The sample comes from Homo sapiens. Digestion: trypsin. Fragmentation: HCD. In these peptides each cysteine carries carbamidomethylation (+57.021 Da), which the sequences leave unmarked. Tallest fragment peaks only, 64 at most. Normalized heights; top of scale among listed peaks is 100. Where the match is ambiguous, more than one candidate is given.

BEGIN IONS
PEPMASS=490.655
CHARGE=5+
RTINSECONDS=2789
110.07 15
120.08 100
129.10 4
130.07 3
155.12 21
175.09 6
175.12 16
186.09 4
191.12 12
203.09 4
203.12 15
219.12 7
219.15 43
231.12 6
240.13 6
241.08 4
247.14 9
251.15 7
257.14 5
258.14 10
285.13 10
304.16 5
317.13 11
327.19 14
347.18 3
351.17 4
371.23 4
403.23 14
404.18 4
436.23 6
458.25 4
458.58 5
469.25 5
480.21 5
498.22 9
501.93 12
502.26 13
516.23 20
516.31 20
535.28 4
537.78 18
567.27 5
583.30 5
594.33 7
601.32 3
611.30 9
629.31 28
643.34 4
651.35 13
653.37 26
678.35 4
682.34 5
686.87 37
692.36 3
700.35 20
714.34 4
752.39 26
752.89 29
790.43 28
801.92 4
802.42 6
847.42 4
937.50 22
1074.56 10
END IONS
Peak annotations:
| m/z | ion |
|---|---|
| 175.12 | y1 +R |
| 304.16 | y2 +E |
| 403.23 | y3 +V |
| 516.31 | y4 +L |
| 653.37 | y5 +H |
| 327.19 | y5(2+) |
| 790.43 | y6 +H |
| 937.50 | y7 +F |
| 469.25 | y7(2+) |
| 1074.56 | y8 +H |
| 537.78 | y8(2+) |
| 594.33 | y9(2+) +L |
| 651.35 | y10(2+) +N |
| 686.87 | y11(2+) +A |
| 458.25 | y11(3+) |
| 752.39 | y12(2+) +M |
| 501.93 | y12(3+) |
| 801.92 | y13(2+) +V |
| 258.14 | b2 +KE |
| 516.23 | b4 +EE |
| 629.31 | b5 +L |
| 700.35 | b6 +A |
| 847.42 | b7 +F |
| 678.35 | y11-17(2+) |
| 240.13 | b2-18 |
| 498.22 | b4-18 |
| 611.30 | b5-18 |
| 682.34 | b6-18 |
| 601.32 | a5 |
| 175.09 | int(MA-28) |
| 186.09 | int(AN) |
| 203.09 | int(MA) |
| 203.12 | int(VM-28) |
| 219.15 | int(FV-28) |
| 231.12 | int(VM) |
| 247.14 | int(FV) |
| 251.15 | int(LH) |
| 257.14 | int(HF-28) |
| 285.13 | int(HF) |
| 317.13 | int(MAN) |
| 436.23 | int(ANLH) |
| 110.07 | imm. H |
| 120.08 | imm. F |
| 458.58 | y11(3+) isotope |
| 502.26 | y12(3+) isotope |
| 752.89 | y12(2+) isotope |
| 802.42 | y13(2+) isotope |
First choice: KEEELAFVMANLHFHHLVER (near certain)
Backbone bonds with an ion: 17 of 19; Taxon: Homo sapiens; Neutral mass: 2448.239 Da